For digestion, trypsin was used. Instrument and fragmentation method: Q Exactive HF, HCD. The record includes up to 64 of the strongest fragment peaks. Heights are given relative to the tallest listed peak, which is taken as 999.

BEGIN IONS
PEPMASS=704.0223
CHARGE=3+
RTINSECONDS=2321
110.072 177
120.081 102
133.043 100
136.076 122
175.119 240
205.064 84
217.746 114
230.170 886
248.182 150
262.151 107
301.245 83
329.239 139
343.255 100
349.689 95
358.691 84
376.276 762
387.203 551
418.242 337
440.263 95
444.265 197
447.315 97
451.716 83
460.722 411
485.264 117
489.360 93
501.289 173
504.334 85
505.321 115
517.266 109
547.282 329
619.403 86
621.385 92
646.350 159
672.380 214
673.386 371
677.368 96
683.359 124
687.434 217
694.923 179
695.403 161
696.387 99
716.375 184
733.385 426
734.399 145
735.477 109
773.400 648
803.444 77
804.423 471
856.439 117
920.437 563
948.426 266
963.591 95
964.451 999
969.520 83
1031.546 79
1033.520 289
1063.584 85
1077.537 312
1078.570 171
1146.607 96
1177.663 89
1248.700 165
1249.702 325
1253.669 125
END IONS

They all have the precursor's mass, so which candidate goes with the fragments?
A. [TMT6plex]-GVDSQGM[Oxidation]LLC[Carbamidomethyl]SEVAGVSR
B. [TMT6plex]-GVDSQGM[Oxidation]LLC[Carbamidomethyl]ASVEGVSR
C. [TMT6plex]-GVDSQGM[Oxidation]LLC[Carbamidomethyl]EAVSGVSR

B, i.e. [TMT6plex]-GVDSQGM[Oxidation]LLC[Carbamidomethyl]ASVEGVSR.

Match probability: 0.98
Peak labels:
y9	964.451
cleaved tag	230.170
b6	773.400
b7	920.437
internal-LLC[Carbamidomethyl]	387.203
y8	804.423
y7	733.385
y4	418.242
y5	547.282
y10	1077.537
b8	1033.520
y1	175.119
b5	716.375
b3	501.289
y6	646.350
b7-CH4SO	856.439
y2	262.151
immonium C(cam)	133.043
b9	1146.607
b8-CH4SO	969.520